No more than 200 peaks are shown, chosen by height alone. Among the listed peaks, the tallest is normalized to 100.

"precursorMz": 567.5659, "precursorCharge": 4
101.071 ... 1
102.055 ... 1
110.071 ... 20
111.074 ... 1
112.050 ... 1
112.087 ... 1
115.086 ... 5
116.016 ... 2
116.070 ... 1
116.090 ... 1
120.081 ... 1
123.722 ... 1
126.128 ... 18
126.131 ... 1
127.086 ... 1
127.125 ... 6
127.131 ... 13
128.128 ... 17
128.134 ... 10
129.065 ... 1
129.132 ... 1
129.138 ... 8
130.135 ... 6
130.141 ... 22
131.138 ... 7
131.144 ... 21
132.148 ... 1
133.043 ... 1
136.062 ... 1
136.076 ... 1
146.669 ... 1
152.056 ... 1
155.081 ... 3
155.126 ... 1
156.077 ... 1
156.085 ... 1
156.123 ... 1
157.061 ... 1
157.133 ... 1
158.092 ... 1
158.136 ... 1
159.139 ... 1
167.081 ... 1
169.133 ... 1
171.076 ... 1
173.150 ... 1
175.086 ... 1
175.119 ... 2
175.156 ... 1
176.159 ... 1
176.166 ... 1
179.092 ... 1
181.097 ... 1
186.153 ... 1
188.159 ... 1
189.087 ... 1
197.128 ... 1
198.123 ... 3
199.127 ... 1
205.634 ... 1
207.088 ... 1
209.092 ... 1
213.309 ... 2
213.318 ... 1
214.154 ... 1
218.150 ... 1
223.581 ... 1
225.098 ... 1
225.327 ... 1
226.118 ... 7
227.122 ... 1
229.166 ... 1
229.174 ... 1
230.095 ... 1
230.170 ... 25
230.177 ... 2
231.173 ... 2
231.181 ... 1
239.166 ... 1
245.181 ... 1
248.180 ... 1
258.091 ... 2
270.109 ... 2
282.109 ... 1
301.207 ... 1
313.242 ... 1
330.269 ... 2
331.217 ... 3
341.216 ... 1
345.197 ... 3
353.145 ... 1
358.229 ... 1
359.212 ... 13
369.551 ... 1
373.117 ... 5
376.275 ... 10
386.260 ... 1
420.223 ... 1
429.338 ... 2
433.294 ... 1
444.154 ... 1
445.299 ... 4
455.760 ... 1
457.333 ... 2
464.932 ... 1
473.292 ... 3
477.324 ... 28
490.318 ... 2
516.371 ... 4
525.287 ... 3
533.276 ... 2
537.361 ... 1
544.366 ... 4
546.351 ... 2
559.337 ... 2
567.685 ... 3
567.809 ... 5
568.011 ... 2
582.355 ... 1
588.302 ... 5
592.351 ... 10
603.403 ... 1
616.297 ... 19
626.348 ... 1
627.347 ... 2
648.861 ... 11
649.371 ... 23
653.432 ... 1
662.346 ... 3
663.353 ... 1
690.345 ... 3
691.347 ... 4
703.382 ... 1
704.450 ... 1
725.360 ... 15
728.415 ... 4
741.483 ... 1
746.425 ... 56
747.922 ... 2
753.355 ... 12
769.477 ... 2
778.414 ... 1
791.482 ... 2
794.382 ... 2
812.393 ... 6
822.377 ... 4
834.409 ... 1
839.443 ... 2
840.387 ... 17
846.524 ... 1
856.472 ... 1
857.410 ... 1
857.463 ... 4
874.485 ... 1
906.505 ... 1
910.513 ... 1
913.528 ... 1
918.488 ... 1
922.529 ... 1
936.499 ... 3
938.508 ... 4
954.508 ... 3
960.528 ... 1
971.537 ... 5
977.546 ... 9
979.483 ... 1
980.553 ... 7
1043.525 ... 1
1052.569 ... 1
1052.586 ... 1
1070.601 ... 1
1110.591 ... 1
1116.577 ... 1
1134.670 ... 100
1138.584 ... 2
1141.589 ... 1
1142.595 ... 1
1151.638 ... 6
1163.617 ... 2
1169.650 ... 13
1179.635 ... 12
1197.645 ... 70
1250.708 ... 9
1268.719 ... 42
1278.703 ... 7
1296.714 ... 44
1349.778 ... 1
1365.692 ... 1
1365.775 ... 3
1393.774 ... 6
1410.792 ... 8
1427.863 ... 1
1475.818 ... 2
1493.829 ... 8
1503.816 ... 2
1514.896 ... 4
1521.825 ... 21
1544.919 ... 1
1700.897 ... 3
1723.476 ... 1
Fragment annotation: y(1) +K[TMT6plex] (376.275), y(2) +T (477.324), y(2)(2+) (239.166), y(3) +N[Deamidated] (592.351), y(4) +G (649.371), y(5) +P (746.425), y(6) +Q (874.485), y(7) +P (971.537), y(8) +V (1070.601), y(9) +K[TMT6plex] (1427.863), y(10) +S (1514.896), b(1) +[TMT6plex]-E (359.212), b(3) +PC[Carbamidomethyl] (616.297), b(4) +H (753.355), b(5) +S (840.387), b(6) +K[TMT6plex] (1197.645), b(7) +V (1296.714), b(7)(2+) (648.861), b(8) +P (1393.774), b(9) +Q (1521.825), y(5)-H2O (728.415), y(6)-H2O (856.472), y(6)-NH3 (857.463), y(7)-NH3 (954.508), y(8)-H2O (1052.586), b(5)-H2O (822.377), b(6)-H2O (1179.635), b(7)-H2O (1278.703), b(9)-H2O (1503.816), a(1) (331.217), a(3) (588.302), a(4) (725.360), a(5) (812.393), a(6) (1169.650), a(7) (1268.719), a(8) (1365.775), a(9) (1493.829), PG-CO internal (127.086), PG internal (155.081), VP-CO internal (169.133), VP internal (197.128), PQ-CO internal (198.123), HS-H2O internal (207.088), HS internal (225.098), PQ internal (226.118), PC[Carbamidomethyl]-CO internal (230.095), PC[Carbamidomethyl] internal (258.091), PGN[Deamidated] internal (270.109), K[TMT6plex]V-CO internal (429.338), SK[TMT6plex] internal (445.299), K[TMT6plex]V internal (457.333), SK[TMT6plex]V internal (544.366), HSK[TMT6plex] internal (582.355), PC[Carbamidomethyl]HSK[TMT6plex] internal (839.443), PC[Carbamidomethyl]HSK[TMT6plex]V internal (938.508), Q immonium (101.071), E immonium (102.055), H immonium (110.071), C(cam) immonium (133.043), cleaved tag (230.170), reporter ion (126.128), reporter ion (126.131), reporter ion (127.125), reporter ion (127.131), reporter ion (128.128), reporter ion (128.134), reporter ion (129.132), reporter ion (129.138), reporter ion (130.135), reporter ion (130.141), reporter ion (131.138), reporter ion (131.144), H immonium iso1 (111.074), reporter ion iso1 (132.148), PG internal iso1 (156.085), PQ-CO internal iso1 (199.127), PQ internal iso1 (227.122), cleaved tag iso1 (231.173)
First choice: [TMT6plex]-EPC[Carbamidomethyl]HSK[TMT6plex]VPQPGN[Deamidated]TK[TMT6plex] [0.99]
Mods: a TMT 6/10/11-plex tag on the N-terminus, carbamidomethylation on C3, a TMT 6/10/11-plex tag on K6, deamidation on N12 and a TMT 6/10/11-plex tag on K14
Calculated mass: 2266.2348 Da
Precursor mass error: -0.2 ppm
Cleavages seen: 12 of 13
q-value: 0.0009
Protein: Small proline-rich protein 3 (SPRR3, Q9UBC9)
Species: Homo sapiens
Observed mass: 2266.234 Da
Residues whose order the peaks leave open: P2-C3

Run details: The sample is from Homo sapiens. Enzyme: trypsin. The experiment used Q Exactive HF-X as its mass spectrometer. Charge deconvolution was applied to those fragments whose charge was readable.